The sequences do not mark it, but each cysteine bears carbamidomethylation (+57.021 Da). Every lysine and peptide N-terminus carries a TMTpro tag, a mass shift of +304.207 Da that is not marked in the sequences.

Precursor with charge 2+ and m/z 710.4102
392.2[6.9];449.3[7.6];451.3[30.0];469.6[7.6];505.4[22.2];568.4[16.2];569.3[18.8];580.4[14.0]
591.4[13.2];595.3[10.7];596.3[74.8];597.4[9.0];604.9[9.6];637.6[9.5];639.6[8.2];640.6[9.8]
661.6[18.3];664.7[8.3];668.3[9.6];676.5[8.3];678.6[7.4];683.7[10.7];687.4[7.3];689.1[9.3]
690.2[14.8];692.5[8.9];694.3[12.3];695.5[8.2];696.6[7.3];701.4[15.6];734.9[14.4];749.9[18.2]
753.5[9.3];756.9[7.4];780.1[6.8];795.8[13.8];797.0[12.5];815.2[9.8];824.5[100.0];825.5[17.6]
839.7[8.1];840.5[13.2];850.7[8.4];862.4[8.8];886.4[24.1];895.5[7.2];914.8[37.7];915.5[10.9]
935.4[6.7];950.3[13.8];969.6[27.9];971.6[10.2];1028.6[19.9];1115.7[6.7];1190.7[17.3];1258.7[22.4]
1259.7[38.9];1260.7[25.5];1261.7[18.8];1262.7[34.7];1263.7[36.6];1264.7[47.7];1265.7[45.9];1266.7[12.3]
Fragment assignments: 824.5: y4, 596.3: b3, 451.3: y1, 969.6: b6, 1028.6: y6, 825.5: y4 13C, 568.4: a3, 701.4: precursor-18^2, 580.4: y2, 840.5: b5, 971.6: y5, 597.4: b3 13C, 449.3: b2, 392.2: b1
Proposed sequence: SGFPFEK
Posterior probability: 0.95
Molecular formula: C55[13C]14H104N10[15N]4O17
Monoisotopic mass: 1418.8055 Da
Precursor mass error: +0.2 ppm
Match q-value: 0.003
Species: Homo sapiens
Stretches of unproven order: P4-F5

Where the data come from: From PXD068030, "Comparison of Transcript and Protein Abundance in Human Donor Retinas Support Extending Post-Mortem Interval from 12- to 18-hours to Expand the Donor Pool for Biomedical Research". The material is from Homo sapiens. Conditions of this sample: material: retina (macular punch inferior to fovea); mixed in multiplex: post-mortem interval 12 h and 18 h, 7 donors; fraction: high pH fraction 31% acetonitrile. Digestion: trypsin. The peptide ions were fragmented by CID; the mass spectrometer was Orbitrap Eclipse. Low-resolution MS/MS; allow 0.5 m/z on fragment masses.